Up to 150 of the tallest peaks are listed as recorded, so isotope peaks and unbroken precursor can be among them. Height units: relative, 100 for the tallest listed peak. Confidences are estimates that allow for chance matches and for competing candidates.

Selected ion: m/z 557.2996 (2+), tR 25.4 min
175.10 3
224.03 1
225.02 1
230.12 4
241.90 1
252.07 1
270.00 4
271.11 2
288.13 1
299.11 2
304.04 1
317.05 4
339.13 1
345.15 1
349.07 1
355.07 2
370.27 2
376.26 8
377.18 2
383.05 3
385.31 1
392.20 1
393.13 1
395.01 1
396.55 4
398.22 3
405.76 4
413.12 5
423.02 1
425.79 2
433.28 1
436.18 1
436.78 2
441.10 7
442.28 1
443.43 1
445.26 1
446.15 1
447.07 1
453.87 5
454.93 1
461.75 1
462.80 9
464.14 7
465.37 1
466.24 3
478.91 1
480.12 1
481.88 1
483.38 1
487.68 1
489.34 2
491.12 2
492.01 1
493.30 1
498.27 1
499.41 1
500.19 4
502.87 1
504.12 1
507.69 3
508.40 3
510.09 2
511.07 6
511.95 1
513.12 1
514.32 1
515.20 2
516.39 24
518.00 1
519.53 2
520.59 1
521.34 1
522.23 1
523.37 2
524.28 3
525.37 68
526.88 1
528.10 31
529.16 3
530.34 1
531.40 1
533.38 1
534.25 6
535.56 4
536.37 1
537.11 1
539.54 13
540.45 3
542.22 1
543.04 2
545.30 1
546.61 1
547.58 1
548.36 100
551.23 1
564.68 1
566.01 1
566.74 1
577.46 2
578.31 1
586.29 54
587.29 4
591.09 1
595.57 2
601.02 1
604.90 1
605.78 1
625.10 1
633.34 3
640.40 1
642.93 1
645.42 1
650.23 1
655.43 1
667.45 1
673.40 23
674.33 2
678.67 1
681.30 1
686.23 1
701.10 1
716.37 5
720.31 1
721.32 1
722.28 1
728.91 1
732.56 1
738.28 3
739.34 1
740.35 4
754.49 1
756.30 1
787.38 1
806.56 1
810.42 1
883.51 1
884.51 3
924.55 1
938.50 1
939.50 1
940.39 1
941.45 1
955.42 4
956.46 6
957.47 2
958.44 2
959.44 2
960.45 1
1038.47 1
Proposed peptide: (+42.01)-M(+15.99)NHSPLK(+229.16)
Match probability: 99%
Modifications: acetylation on the N-terminus, oxidation on M1 and a TMT 6/10/11-plex tag on K7
Molecular formula: C45[13C]4H81N12[15N]O14S
Intensity explained: 47%
Protein: Plakophilin-1 (Pkp1, P97350)
Residues: 1-7
Measured neutral mass: 1112.585 Da
Residues whose order the peaks leave open: P5-L6
Peak annotations: 548.36: p-H2O++ | 586.29: y3 | 528.10: b4 | 673.40: y4 | 462.80: y6++ | 376.26: y1 | 441.10: b3 | 511.07: b4-NH3 | 413.12: a3 | 500.19: a4 | 587.29: y3 iso1 | 405.76: y5++ | 529.16: b4 iso1 | 738.28: b6 | 674.33: y4 iso1 | 377.18: y1 iso1 | 510.09: b4-H2O | 511.95: b4-NH3 iso1 | 739.34: b6 iso1 | 442.28: b3 iso1

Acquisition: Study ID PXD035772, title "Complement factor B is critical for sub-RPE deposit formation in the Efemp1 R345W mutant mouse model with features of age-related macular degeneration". Biological source: Mus musculus. Protein digestion was performed with trypsin. Precursors were fragmented using CID; instrument: Orbitrap Fusion Lumos. Fragment m/z values are accurate only to about 0.5.